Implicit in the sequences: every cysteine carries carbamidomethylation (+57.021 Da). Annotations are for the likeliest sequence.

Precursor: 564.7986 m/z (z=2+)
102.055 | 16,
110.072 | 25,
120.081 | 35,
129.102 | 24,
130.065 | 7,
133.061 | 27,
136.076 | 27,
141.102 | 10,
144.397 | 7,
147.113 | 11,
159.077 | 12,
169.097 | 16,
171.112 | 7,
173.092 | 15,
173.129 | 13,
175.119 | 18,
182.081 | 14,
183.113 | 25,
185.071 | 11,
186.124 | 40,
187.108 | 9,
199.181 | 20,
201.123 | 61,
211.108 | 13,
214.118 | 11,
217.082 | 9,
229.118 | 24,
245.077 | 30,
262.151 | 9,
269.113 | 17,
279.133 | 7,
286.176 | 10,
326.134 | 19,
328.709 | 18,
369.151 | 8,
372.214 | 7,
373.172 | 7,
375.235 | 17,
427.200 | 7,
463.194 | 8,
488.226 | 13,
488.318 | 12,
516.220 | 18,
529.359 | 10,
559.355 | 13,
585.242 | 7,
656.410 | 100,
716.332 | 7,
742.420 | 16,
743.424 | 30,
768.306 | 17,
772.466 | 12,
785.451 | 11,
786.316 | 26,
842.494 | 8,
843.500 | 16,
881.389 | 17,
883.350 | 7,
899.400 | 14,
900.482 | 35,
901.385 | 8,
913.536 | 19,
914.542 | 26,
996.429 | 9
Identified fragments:
175.119	y1
262.151	y2
375.235	y3
488.318	y4
559.355	y5
656.410	y6
328.709	y6++
785.451	y7
900.482	y8
229.118	b2
211.108	b2-H2O
326.134	b3-H2O
102.055	a1
201.123	a2
Candidate peptides:
* EVDEPALLSR - 99%
Modified residues: none; Mass error: +0.3 ppm; Bonds covered: 8 of 9; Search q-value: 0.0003; Protein's organism: Mycobacterium tuberculosis; Stretches of unproven order: E1-V2

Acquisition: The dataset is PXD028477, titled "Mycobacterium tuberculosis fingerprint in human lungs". Species in the dataset: Homo sapiens and Mycobacterium tuberculosis H37Rv. Conditions of this sample: material: exhaled breath condensate; extract: total protein, trypsin digest. Protease for the digest: trypsin. MS instrument: Q Exactive HF-X.